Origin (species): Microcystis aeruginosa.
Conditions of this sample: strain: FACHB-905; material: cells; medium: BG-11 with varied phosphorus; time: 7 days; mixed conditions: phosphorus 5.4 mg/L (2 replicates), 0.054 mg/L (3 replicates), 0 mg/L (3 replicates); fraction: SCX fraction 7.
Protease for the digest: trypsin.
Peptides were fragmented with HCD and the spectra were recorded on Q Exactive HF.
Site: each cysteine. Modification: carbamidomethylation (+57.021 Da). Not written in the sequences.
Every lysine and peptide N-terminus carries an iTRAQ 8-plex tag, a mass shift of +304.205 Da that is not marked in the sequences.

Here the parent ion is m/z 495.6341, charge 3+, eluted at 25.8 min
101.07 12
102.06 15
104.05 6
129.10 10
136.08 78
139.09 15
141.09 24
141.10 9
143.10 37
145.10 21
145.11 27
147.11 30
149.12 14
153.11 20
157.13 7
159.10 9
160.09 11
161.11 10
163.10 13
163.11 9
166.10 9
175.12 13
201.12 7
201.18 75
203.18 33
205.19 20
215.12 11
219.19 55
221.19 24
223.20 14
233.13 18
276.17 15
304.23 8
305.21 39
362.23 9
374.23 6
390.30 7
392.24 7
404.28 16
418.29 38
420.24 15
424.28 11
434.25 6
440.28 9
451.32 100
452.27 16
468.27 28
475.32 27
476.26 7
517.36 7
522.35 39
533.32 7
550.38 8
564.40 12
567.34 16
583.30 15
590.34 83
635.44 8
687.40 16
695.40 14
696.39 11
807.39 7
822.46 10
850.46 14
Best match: LGDPYLAK [99%]
Modifications: only the fixed ones
Molecular formula: C55[13C]14H113N15[15N]2O18
Monoisotopic mass: 1483.8860 Da
Error: -3.7 ppm
Backbone bonds with an ion: 7 of 7
Protein match: Putative proteasome-type protease (MAE_33890, B0JMC6)
Observed mass: 1483.880 Da
Matched peaks: 451.32 y1; 522.35 y2; 635.44 y3; 418.29 b1; 475.32 b2; 590.34 b3; 687.40 b4; 850.46 b5; 390.30 a1; 822.46 a5; 136.08 imm(Y); 305.21 tag ion